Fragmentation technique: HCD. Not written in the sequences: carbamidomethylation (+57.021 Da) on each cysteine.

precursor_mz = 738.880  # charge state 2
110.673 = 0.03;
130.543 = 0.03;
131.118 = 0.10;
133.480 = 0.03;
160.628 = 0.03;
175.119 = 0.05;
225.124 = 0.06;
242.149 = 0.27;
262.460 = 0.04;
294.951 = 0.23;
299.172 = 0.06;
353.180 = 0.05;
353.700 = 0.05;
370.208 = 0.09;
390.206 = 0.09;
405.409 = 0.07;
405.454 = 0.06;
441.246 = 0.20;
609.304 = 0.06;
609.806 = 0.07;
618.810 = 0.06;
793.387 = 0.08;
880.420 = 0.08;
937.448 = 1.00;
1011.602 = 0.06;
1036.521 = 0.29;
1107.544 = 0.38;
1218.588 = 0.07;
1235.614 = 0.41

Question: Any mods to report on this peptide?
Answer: No, none to report.

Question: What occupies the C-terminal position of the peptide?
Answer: R = arginine.

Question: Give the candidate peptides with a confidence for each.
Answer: LQQAVGSQQFSQR
Confidence in the match: 0.99
Also possible: nothing close

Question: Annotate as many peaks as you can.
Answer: y(1) (175.119), b(2)-NH3 (225.124), b(2) (242.149), int. QAV (299.172), b(3)-NH3 (353.180), b(3) (370.208), y(3) (390.206), b(4) (441.246), y(11)-H2O^2+ (609.304), y(11)-H2O^2+ M+1 (609.806), y(6) (793.387), y(7) (880.420), y(8) (937.448), y(9) (1036.521), y(10) (1107.544), y(11)-NH3 (1218.588), y(11) (1235.614)

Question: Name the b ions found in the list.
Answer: b2, b3 and b4.

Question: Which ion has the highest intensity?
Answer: For m/z 937.448, the assignment is y(8): the last 8 residues (GSQQFSQR), charge 1+.